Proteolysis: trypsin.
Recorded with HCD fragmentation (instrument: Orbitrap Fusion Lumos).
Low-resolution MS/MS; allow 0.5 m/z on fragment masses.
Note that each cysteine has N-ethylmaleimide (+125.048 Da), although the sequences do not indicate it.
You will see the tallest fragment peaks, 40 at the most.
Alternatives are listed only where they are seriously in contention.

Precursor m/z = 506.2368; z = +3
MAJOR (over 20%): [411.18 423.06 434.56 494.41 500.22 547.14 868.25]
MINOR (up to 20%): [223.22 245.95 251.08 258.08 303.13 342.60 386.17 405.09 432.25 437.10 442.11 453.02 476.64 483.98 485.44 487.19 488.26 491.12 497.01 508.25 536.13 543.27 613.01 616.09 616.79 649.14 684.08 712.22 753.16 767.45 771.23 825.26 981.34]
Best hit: GCHILPSHDEGAR
Confidence: 99%
Not ruled out: none
Formula: C63H97N21O21S
Calculated monoisotopic mass: 1515.6889 Da
Precursor mass error: -0.2 ppm
Share of listed intensity explained: 76%
Cleavages seen: 11 of 12
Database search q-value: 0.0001
From protein: Polymeric immunoglobulin receptor (Pigr, O70570)
Species: Mus musculus
Observed mass: 1515.689 Da
Residues whose order the peaks leave open: A12-R13
Peak labels: y2 245.95 | y3 303.13 | y6++ 342.60 | y7++ 386.17 | b3-H2O 405.09 | y11+++ 411.18 | b3 423.06 | y4 432.25 | y8++ 434.56 | b8-H2O++ 476.64 | y12+++ 487.19 | y9++ 491.12 | parent-H2O+++ 500.22 | b4 536.13 | b9++ 543.27 | y5 547.14 | y11++ 616.09 | b5 649.14 | y6 684.08 | y7 771.23 | y8 868.25 | y9 981.34